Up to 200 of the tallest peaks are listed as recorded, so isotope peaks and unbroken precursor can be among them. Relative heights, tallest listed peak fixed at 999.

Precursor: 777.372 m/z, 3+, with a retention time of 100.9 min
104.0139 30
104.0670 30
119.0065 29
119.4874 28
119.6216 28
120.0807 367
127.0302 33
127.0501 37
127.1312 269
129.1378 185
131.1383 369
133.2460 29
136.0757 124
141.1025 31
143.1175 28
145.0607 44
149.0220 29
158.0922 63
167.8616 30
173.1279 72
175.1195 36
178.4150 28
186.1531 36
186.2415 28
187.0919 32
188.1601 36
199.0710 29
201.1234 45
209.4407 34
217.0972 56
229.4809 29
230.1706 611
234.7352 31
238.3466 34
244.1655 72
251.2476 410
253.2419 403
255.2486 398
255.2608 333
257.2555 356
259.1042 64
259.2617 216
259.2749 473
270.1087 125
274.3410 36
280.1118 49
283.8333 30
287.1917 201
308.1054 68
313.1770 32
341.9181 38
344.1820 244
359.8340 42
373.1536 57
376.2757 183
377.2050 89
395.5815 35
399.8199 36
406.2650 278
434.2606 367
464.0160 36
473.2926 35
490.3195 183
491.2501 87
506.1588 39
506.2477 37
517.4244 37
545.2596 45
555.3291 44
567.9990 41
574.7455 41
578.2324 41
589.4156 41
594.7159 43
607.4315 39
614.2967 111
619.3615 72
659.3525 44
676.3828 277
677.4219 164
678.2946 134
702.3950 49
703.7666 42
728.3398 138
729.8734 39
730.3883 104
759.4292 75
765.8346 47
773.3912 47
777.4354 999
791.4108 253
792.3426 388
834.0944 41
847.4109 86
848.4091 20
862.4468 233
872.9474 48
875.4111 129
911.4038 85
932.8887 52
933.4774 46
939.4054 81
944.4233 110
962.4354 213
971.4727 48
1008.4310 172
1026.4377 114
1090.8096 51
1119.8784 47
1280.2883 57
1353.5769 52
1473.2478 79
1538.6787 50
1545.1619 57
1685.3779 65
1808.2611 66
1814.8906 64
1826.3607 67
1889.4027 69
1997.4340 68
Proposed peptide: (+229.16)-M(+15.99)EGDNFSLSGNAAN(+0.98)GENK(+229.16), probability 99%
Mods: a TMT 6/10/11-plex tag on the N-terminus, oxidation on M1, deamidation on N14 and a TMT 6/10/11-plex tag on K18
Theoretical neutral mass: 2329.0898 Da
From protein: VWFD domain-containing protein (MGAL_10B092382A, A0A8B6HNF8)
Neutral mass: 2329.094 Da
Residues the ladder does not order: G3-D4, L8-N11
Peak assignments: F immonium at 120.0807, reporter at 127.1312, reporter at 129.1378, reporter at 131.1383, cleaved tag at 230.1706, SGN internal at 259.1042, y1 at 376.2757, b1 at 377.2050, y2-NH3 at 473.2926, y2 at 490.3195, b2 at 506.2477, b3-H2O at 545.2596, b4-CH4SO at 614.2967, y3 at 619.3615, y4-NH3 at 659.3525, y4 at 676.3828, b4 at 678.2946, b5-CH4SO at 728.3398, y5-H2O at 773.3912, y5 at 791.4108, b5 at 792.3426, y6 at 862.4468, y15-H2O++ at 875.4111, y7 at 933.4774, b6 at 939.4054, b7-CH4SO at 962.4354, b7-H2O at 1008.4310, b7 at 1026.4377

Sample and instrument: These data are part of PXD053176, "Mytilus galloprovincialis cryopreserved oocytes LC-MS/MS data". Taxon: Mytilus galloprovincialis. Experimental condition: material: oocytes; multiplexed conditions: seawater control, DMSO 1.5 M, ethylene glycol 1.5 M, each cryoprotectant with flash freezing or monitored slow freezing; fraction: 2. The digest was prepared with trypsin. Instrument of acquisition: LTQ Orbitrap Elite.